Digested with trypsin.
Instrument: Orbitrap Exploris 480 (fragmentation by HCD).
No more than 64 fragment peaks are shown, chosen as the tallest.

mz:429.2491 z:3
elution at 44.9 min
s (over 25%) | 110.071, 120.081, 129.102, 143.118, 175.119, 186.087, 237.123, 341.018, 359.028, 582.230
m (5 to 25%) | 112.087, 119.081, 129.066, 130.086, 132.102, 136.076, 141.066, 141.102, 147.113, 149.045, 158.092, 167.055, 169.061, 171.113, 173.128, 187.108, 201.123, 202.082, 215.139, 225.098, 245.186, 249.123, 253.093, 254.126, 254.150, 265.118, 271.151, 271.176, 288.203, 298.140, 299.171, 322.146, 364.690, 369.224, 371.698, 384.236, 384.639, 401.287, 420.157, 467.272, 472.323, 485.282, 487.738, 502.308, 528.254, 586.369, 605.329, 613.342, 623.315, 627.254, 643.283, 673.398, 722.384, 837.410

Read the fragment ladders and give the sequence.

Precursor neutral mass is 1284.725 Da (m/z 429.2491, charge state 3+).

y ladder as read from the C-terminus, with water plus a proton (19.018) as the base:
y1 175.119: +156.101 = R
y2 288.203: +113.084 = L/I
y3 401.287: +113.084 = L/I
y4 472.323: +71.036 = A
y5 586.369: +114.046 = N
y6 673.398: +87.029 = S
End of the y ladder to MH+: 612.33 = an unassigned stretch

b series, N-terminal residue first, counted from a proton (1.007):
b2 271.151: +270.144 = a gap that may be N + R (this step gives no order)
b3 384.236: +113.085 = L/I
b4 485.282: +101.046 = T
b5 613.342: +128.060 = Q

Combined: [270.144 Da]LTQSNALLR. These steps give only the mass of each gap. Mass does not tell L from I, so L stands for either.

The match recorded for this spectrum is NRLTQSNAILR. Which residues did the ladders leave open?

270.144 = NR (calculated 270.144)
The peptide's calculated mass is 1284.726 Da.

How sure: high, 99%
Annotated peaks: 112.087 [imm. R-NH3]; 158.092 [y1-NH3]; 175.119 [y1]; 254.126 [b2-NH3]; 271.151 [b2]; 271.176 [y2-NH3]; 288.203 [y2]; 384.236 [b3]; 401.287 [y3]; 467.272 [b4-H2O]; 472.323 [y4]; 485.282 [b4]; 586.369 [y5]; 613.342 [b5]; 673.398 [y6]